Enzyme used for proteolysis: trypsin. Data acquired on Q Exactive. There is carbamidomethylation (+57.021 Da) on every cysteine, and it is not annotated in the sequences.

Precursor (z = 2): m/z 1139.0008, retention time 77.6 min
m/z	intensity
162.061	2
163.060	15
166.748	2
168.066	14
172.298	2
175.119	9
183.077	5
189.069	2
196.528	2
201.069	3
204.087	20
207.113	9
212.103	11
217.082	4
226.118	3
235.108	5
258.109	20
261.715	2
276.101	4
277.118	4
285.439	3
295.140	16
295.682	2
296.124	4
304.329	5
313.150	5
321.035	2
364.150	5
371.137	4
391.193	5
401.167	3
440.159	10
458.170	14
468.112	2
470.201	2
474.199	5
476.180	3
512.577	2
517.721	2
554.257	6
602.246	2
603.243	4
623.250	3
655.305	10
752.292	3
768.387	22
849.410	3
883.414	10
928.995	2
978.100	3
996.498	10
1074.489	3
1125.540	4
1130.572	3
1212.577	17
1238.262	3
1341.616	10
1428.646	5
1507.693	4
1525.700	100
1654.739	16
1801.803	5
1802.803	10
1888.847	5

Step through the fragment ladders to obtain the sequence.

The uncharged mass of the precursor at m/z 1139.0008 (2+) is 2275.987 Da.

y ladder, starting at 19.018 for water plus a proton, read from the C-terminus:
y1 175.119: +156.101 = R
y3 391.193: +216.074 = maybe D + T, or E + S; order not shown
y4 554.257: +163.064 = Y
y5 655.305: +101.048 = T
y6 768.387: +113.082 = L/I
y7 883.414: +115.027 = D
y8 996.498: +113.084 = L/I
y9 1125.540: +129.042 = E
y10 1212.577: +87.037 = S
y11 1341.616: +129.039 = E
y12 1428.646: +87.030 = S
y13 1525.700: +97.054 = P
y14 1654.739: +129.039 = E
y15 1801.803: +147.064 = F
y16 1888.847: +87.044 = S
Beyond the last y ion, up to the whole peptide (MH+): 388.15 = a gap of unknown composition

For the b series, read from the N-terminus and start from a proton (1.007):
b(n) 258.109: +257.102 = maybe A + W, or C(+57.02) + P, or E + Q; order not shown
b(n) 476.180: +218.071 = maybe A + M(+15.99), or M + S; order not shown
b(n) 623.250: +147.070 = F
b(n) 752.292: +129.042 = E

Joining the ladders at b 258.109 and y 1888.847: 131.05 = M

The steps fix [257.102 Da]MSFEPSESELDLTY[216.074 Da]R, where a mass stands for residues that they leave open. L = Leu or Ile.

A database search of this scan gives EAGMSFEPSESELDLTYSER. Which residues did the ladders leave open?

EAG accounts for the 257.102 gap (calc. 257.101).
SE accounts for the 216.074 gap (calc. 216.075).
The peptide's calculated mass is 2275.979 Da.

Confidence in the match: almost certain, 99%
What each peak is: 175.119 (y1); 183.077 (b2-H2O); 189.069 (int(GM)); 207.113 (int(SF-CO)); 217.082 (int(SE)); 235.108 (int(SF)); 258.109 (b3); 276.101 (int(GMS)); 277.118 (int(FE)); 364.150 (int(SFE)); 371.137 (b4-H2O); 391.193 (y3); 401.167 (int(PSES)); 458.170 (b5-H2O); 476.180 (b5); 554.257 (y4); 623.250 (b6); 655.305 (y5); 752.292 (b7); 768.387 (y6); 883.414 (y7); 996.498 (y8); 1125.540 (y9); 1212.577 (y10); 1341.616 (y11); 1428.646 (y12); 1507.693 (y13-H2O); 1525.700 (y13); 1654.739 (y14); 1801.803 (y15); 1802.803 (y15 iso1); 1888.847 (y16)